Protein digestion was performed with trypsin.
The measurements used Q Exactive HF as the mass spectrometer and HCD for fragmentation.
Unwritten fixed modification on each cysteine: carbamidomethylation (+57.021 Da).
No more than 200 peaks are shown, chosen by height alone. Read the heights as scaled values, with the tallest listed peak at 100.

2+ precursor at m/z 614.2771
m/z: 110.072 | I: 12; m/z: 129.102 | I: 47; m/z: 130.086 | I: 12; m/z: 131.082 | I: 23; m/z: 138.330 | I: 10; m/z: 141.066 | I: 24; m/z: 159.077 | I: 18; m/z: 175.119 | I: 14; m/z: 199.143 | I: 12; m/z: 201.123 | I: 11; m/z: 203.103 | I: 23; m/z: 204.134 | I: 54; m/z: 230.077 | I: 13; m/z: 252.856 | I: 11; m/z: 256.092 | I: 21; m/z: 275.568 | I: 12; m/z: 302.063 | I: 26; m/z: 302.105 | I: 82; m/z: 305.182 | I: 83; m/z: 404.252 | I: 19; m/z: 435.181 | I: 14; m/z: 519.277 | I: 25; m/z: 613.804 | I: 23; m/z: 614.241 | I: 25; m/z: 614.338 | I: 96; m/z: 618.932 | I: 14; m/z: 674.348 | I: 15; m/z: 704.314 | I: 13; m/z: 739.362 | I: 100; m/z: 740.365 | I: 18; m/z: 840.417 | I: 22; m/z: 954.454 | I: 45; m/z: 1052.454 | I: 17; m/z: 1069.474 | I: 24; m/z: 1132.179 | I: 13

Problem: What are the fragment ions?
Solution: y2+ 204.13, y3+ 305.18, y4+ 404.25, y5+ 519.28, y7+ 739.36, y8+ 840.42, y9+ 954.45, y10+ 1069.47, b2+ 159.08, y1-H2O+ 129.10, y1-NH3+ 130.09, y10-NH3+ 1052.45, b2-H2O+ 141.07, b3-H2O+ 256.09, a2+ 131.08, int. VT 201.12, int. DN 230.08, y7+ iso1 740.37

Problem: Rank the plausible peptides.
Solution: GTDNTGYDVTGK
P(correct): 0.99
Other contenders: none found

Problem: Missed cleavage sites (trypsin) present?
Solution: Missed sites: 0.

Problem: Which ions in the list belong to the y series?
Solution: y2, y3, y4, y5, y7, y8, y9 and y10.